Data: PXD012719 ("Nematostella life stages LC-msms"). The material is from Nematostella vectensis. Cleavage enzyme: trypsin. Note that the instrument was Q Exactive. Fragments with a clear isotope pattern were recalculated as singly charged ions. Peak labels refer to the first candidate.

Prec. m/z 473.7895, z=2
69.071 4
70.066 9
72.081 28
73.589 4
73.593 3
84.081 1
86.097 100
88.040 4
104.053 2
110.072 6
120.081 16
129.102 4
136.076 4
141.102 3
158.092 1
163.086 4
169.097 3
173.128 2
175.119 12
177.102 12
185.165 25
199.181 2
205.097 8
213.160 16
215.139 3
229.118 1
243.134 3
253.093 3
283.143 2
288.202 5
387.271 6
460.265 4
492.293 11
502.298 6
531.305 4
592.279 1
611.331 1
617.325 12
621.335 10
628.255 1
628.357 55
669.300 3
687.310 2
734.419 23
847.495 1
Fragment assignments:
ion	m/z
L/I immonium	86.097
V immonium	72.081
a2	185.165
y6	734.419
F immonium	120.081
b2	213.160
y1	175.119
int. FG-CO	177.102
y4	492.293
y5	621.335
int. FG	205.097
y2	288.202
int. LE	243.134
int. LE-CO	215.139
y7	847.495
y1-NH3	158.092
Proposed sequence: VLLEFGLR (confidence 0.99)
Molecular formula: C45H75N11O11
Bond coverage: 6 of 7
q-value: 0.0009
Precursor neutral mass: 945.564 Da
Residues whose order the peaks leave open: F5-G6